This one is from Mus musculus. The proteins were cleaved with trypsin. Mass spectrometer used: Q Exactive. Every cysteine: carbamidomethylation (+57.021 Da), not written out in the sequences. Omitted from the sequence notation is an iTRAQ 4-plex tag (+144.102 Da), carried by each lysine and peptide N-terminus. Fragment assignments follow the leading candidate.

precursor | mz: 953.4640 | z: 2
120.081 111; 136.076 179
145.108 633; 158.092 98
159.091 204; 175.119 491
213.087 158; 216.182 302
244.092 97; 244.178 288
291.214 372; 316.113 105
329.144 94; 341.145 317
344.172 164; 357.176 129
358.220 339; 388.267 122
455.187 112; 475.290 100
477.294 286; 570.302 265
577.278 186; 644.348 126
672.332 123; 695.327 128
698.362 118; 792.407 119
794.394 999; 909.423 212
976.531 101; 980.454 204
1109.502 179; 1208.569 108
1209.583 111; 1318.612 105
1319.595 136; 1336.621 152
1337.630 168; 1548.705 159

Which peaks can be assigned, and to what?
175.119 y1+; 695.327 y5+; 794.394 y6+; 909.423 y7+; 980.454 y8+; 1109.502 y9+; 1208.569 y10+; 1336.621 y11+; 1548.705 y13+; 244.178 b1+; 358.220 b2+; 570.302 b4+; 698.362 b5+; 158.092 y1-NH3+; 344.172 y2-NH3+; 1318.612 y11-H2O+; 1319.595 y11-NH3+; 216.182 a1+; 213.087 internal-PD; 244.092 internal-DQ; 316.113 internal-EAD; 341.145 internal-PDQ; 357.176 internal-QVE; 455.187 internal-NPDQ; 136.076 Y immonium; 159.091 W immonium; 145.108 intact tag; 1337.630 y11+ 13C

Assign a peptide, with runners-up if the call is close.
VNPDQVEADVGNYWR
Assignment confidence: 99%